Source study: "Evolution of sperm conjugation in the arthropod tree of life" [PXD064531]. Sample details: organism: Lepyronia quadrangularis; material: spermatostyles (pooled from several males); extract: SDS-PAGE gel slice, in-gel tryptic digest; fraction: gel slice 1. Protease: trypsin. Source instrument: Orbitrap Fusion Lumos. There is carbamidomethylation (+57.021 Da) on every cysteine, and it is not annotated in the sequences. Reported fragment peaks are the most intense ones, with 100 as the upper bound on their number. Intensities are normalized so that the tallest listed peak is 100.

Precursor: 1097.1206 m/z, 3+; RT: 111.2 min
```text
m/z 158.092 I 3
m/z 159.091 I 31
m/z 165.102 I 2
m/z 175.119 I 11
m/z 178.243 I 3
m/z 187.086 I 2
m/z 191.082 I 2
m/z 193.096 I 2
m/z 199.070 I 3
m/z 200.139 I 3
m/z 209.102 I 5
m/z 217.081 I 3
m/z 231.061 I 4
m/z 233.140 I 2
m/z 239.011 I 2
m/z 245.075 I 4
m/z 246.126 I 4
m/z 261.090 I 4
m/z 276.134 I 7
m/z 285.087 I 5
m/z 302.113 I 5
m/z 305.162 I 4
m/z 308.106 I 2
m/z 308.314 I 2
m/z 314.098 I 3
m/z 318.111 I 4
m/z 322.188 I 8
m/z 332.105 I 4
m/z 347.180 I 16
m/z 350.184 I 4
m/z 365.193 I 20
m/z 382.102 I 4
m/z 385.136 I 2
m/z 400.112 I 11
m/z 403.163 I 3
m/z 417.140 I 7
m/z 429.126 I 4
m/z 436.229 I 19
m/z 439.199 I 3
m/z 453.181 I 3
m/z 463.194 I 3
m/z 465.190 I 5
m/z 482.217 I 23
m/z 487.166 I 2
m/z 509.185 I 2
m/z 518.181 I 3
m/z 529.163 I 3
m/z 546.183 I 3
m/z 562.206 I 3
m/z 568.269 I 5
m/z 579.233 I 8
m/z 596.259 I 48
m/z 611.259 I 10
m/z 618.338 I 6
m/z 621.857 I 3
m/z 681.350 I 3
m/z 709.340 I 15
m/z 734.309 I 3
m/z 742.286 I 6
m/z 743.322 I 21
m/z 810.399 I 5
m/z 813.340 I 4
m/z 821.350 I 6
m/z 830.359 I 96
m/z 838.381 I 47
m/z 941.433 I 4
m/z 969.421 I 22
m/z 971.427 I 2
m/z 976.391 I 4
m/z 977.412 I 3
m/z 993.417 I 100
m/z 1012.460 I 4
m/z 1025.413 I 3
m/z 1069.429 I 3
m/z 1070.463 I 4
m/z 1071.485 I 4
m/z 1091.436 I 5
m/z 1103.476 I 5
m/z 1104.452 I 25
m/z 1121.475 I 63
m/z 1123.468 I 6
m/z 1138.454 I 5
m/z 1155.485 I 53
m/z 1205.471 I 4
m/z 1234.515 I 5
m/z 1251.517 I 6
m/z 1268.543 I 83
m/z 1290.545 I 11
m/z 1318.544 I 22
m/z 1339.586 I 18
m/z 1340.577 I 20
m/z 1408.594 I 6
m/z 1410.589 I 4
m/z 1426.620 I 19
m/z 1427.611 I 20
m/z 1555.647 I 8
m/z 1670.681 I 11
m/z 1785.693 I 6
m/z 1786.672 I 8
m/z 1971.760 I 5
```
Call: NIHACLEMEGYWDDESAFQYSFNCFR
Chance of being right: 0.99
Modifications: only the fixed ones | Error: +0.7 ppm | Share of listed intensity explained: 84% | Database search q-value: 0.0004 | Source protein: DUF4773 domain-containing protein (g.30319, A0A1B6H059) | Protein positions: 165-190 | Neutral mass: 3288.340 Da | Residues the ladder does not order: N1-H3, E9-G10, F22-N23
Labelled peaks:
993.42,y7
830.36,y6
1268.54,y9
1121.48,y8
1155.49,b10
596.26,b5
838.38,b7
159.09,imm W
1104.45,y8-17
482.22,y3
969.42,b8
1318.54,b11
743.32,y5
365.19,b3
1340.58,y10 iso1
436.23,b4
1426.62,y11
1339.59,y10
347.18,b3-18
709.34,b6
175.12,y1
1290.55,a11
1670.68,y13
579.23,b5-17
322.19,y2
1555.65,y12
417.14,internal WDD
276.13,internal FQ
1251.52,y9-17
1785.69,y14
821.35,b7-17
1408.59,y11-18
209.10,internal HA
1138.45,b10-17
465.19,y3-17
1091.44,prec-17(3+)
1103.48,y8-18
302.11,internal WD
1971.76,y15
305.16,y2-17
245.08,internal DE
976.39,y7-17
231.06,internal DD
941.43,a8
261.09,internal EM
332.11,internal DES
813.34,y6-17
318.11,internal MEG
681.35,a6
199.07,internal ES-18
314.10,internal DES-18
403.16,internal CLE
546.18,internal WDDE
217.08,internal ES
200.14,a2
158.09,y1-17
308.11,internal CF